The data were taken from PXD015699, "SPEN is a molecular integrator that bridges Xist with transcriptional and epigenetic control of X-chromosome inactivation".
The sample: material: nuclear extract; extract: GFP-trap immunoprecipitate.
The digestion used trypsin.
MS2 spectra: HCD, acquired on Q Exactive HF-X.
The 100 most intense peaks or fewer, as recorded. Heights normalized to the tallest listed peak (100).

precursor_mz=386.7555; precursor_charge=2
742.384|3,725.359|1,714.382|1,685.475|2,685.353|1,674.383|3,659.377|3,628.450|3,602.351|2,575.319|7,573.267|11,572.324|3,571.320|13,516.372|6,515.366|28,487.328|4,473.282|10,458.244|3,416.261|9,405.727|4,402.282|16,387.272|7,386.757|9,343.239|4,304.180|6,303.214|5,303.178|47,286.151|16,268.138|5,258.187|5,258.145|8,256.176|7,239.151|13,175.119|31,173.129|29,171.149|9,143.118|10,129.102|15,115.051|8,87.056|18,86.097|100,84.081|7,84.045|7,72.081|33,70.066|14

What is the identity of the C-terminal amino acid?
K, lysine.

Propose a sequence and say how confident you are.
1) SGLLVRK [99%]

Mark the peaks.
303.214: y2
402.282: y3
515.366: y4
258.187: y4++
628.450: y5
685.475: y6
343.239: y6++
258.145: b3
129.102: y1-H2O
386.757: prec++
72.081: V immonium
84.081: K-NH3 immonium
86.097: L/I immonium
516.372: y4 M+1

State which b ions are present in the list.
b3.

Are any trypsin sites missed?
Missed sites: 1, after R6.

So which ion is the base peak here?
Assignment for m/z 86.097: L/I immonium, i.e. the immonium ion of leucine or isoleucine.